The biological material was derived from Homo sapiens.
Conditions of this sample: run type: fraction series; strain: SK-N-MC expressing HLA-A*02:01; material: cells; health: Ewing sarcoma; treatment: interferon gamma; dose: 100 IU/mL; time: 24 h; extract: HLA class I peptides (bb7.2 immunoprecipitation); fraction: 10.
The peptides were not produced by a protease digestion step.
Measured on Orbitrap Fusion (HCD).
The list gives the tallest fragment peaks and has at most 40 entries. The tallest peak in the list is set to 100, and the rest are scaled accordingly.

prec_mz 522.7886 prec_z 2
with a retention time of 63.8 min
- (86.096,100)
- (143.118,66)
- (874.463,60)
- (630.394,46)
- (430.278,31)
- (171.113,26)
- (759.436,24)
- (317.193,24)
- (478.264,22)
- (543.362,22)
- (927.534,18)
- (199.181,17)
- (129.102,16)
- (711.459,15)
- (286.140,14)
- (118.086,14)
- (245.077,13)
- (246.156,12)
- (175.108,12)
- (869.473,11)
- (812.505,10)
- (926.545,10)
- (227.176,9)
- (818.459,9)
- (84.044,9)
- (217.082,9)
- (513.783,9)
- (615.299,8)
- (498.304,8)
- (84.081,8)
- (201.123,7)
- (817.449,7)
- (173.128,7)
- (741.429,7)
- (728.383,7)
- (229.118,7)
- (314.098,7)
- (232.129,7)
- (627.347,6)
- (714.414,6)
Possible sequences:
1) GLDESLLARA, 99%
Mods: none; Chemical formula: C44H77N13O16; Calculated mass: 1043.5611 Da; Error: +1.5 ppm; Backbone bonds with an ion: 8 of 9; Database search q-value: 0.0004; From protein: POU domain, class 4, transcription factor 2 (POU4F2, Q12837); Organism: Homo sapiens; Neutral mass: 1043.563 Da; Residues whose order the peaks leave open: G1-L2
Assigned peaks: 84.044 imm(E-H2O) | 86.096 imm(L/I) | 143.118 a2 | 171.113 b2 | 173.128 int SL-CO | 199.181 int LL-CO | 201.123 int SL | 217.082 int ES | 227.176 int LL | 229.118 int LD | 245.077 int DE | 246.156 y2 | 286.140 b3 | 317.193 y3 | 430.278 y4 | 478.264 b9^2 | 513.783 precursor-H2O^2 | 543.362 y5 | 615.299 b6 | 630.394 y6 | 728.383 b7 | 741.429 y7-H2O | 759.436 y7 | 874.463 y8